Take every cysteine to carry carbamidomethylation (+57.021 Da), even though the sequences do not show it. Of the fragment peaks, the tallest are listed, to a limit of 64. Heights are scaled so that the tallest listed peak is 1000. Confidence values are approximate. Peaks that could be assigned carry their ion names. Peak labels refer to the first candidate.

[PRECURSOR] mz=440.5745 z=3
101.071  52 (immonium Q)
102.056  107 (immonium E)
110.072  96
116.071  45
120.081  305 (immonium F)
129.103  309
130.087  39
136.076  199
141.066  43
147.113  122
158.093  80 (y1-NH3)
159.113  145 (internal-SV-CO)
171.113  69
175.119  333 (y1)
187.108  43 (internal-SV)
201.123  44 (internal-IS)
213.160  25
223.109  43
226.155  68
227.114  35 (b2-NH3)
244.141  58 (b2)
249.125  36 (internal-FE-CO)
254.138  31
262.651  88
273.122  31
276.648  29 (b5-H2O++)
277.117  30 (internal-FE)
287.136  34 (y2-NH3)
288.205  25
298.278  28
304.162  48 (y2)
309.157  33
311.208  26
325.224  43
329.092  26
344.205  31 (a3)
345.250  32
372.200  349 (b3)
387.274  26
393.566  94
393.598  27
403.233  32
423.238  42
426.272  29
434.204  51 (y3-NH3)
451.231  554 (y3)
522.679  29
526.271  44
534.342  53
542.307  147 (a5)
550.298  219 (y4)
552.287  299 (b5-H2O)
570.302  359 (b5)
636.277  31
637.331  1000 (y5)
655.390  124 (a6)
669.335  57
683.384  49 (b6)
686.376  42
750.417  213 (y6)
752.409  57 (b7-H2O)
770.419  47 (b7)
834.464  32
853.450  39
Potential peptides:
1. SRQPTISVFER	99%
Calculated monoisotopic mass: 1318.6993 Da
Precursor error: +1.8 ppm
Share of listed intensity explained: 71%
Bond coverage: 8 of 10
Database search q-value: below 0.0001

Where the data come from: This sample is of Schistosoma mansoni origin. Sample details: material: esophageal fragment; time: adult, 45 days after mouse infection. The proteins underwent trypsin digestion.